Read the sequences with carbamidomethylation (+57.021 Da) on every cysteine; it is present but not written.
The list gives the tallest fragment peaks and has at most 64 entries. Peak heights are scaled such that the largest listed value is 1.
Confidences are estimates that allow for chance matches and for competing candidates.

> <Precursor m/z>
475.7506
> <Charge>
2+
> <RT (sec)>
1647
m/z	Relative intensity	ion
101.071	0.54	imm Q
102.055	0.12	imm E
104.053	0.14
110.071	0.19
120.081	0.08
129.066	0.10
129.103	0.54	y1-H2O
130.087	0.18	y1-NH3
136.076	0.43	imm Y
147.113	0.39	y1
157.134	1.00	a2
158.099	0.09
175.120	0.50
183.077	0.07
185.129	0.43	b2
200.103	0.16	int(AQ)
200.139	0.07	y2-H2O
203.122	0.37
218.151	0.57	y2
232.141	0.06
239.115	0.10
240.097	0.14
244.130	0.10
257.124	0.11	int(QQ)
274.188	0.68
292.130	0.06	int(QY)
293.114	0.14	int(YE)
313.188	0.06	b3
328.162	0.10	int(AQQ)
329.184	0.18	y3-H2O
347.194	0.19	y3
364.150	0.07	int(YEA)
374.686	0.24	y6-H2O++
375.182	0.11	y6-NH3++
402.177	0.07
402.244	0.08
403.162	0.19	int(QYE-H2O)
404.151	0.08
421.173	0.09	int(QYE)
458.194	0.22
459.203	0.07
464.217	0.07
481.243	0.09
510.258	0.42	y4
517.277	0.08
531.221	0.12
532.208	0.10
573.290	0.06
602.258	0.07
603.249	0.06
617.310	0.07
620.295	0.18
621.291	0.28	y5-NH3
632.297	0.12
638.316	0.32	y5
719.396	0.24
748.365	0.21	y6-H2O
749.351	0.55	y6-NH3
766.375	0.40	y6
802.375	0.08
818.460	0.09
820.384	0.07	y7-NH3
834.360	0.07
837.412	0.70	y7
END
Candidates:
  LAQQYEAK 99%
PTMs: none | Theoretical neutral mass: 949.4869 Da | Error: -0.3 ppm | From protein: Lamin Dm0 (101743323, A0A8R1WPW6) | Location: 262-269 | Organism: Bombyx mori

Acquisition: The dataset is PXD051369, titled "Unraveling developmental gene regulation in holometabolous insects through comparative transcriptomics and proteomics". The biological source of the sample is Bombyx mori. Sample conditions: material: whole animal; time: pupa, day 3 post-pupation; stage: pupa. Protein digestion was performed with trypsin. The measurements used Orbitrap Exploris 480 as the mass spectrometer and HCD for fragmentation.